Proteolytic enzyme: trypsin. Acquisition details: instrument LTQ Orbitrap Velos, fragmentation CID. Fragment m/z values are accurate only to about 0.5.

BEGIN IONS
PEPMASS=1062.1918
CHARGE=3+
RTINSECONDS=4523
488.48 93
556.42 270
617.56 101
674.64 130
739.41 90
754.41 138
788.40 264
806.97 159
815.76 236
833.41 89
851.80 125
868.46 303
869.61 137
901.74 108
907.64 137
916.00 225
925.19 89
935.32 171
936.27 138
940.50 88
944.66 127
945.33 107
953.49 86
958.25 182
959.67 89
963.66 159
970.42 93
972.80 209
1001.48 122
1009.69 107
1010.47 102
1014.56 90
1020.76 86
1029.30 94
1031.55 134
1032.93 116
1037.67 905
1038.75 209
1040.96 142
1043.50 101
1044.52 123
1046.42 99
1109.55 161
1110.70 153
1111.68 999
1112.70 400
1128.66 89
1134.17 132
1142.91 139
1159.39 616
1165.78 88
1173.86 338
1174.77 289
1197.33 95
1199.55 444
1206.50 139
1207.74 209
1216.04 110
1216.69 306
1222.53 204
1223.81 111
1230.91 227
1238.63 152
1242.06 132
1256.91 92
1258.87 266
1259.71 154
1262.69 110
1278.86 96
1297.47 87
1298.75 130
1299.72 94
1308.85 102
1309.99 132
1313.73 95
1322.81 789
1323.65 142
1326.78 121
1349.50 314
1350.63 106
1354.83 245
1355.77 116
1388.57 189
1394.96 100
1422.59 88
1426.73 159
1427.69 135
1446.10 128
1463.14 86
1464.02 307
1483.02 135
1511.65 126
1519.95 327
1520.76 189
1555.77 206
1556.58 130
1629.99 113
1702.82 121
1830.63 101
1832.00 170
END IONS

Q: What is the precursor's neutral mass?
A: The neutral mass is 3183.554 Da, from (m/z − 1.00728) × 3.

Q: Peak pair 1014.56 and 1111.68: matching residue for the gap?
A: For a gap of 97.12, the match is proline (P), with residue mass 97.05.

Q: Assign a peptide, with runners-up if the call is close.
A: YVFDTQNPYANIEFQGGEPLLNWDIIK (99%)

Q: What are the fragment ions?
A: 488.48 is y4 | 754.41 is b6 | 788.40 is y6 | 815.76 is y14++ | 868.46 is b7 | 869.61 is b7 isotope | 916.00 is b15++ | 944.66 is b16++ | 1014.56 is y8 | 1029.30 is y18++ | 1037.67 is b18++ | 1111.68 is y9 | 1112.70 is y9 isotope | 1159.39 is y20++ | 1199.55 is b10 | 1349.50 is b23++ | 1354.83 is y12 | 1355.77 is y12 isotope | 1388.57 is y24++ | 1426.73 is b12 | 1427.69 is b12 isotope | 1463.14 is b25++ | 1519.95 is b26++ | 1555.77 is b13 | 1556.58 is b13 isotope | 1629.99 is y14 | 1702.82 is b14

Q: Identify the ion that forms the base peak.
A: Peak m/z 1111.68 -> y9: the last 9 residues (PLLNWDIIK), charge 1+.